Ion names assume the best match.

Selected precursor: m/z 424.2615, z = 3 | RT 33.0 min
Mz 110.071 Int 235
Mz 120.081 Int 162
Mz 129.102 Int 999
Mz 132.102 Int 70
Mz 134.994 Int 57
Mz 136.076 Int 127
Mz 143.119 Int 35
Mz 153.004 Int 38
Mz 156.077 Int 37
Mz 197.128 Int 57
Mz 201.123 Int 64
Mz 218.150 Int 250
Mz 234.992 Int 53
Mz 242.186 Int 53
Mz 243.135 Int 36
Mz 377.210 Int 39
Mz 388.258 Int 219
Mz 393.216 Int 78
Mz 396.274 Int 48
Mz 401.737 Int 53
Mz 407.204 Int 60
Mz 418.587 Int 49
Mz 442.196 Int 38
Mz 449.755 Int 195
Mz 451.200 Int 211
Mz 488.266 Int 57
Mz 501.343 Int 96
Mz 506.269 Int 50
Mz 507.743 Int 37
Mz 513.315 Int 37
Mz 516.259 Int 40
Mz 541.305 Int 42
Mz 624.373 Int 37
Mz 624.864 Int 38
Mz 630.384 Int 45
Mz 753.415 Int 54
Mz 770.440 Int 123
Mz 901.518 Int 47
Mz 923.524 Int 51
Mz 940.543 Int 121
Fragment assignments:
- y2 +KA, 218.150
- y4 +GI, 388.258
- y5 +I, 501.343
- y6 +E, 630.384
- b2 +KL, 242.186
- b7, 770.440
- b9 +IG, 940.543
- y2-NH3, 201.123
- b6-NH3, 624.373
- b7-NH3, 753.415
- b7-NH3²⁺, 377.210
- b9-NH3, 923.524
- prec-NH3³⁺, 418.587
Suggested sequence: KLKAAEEIGIKA, firm
PTMs: none
Elemental formula: C57H103N15O17
Calculated monoisotopic mass: 1269.7656 Da
Precursor error: -2.3 ppm
Source protein: C-1-tetrahydrofolate synthase, cytoplasmic (MTHFD1, P11586)
Protein positions: 56-67
Order taken from the database: K1-L2, K3-E6, K11-A12

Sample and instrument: The study covers Escherichia coli and Homo sapiens. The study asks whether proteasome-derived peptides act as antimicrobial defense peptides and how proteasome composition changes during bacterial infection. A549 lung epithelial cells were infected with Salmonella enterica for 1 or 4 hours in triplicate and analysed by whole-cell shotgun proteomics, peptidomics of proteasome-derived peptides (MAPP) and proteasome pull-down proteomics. Sample details: strain: A549; material: cells. Protease digestion: not performed. MS instrument: Orbitrap Exploris 480 | fragmentation: HCD.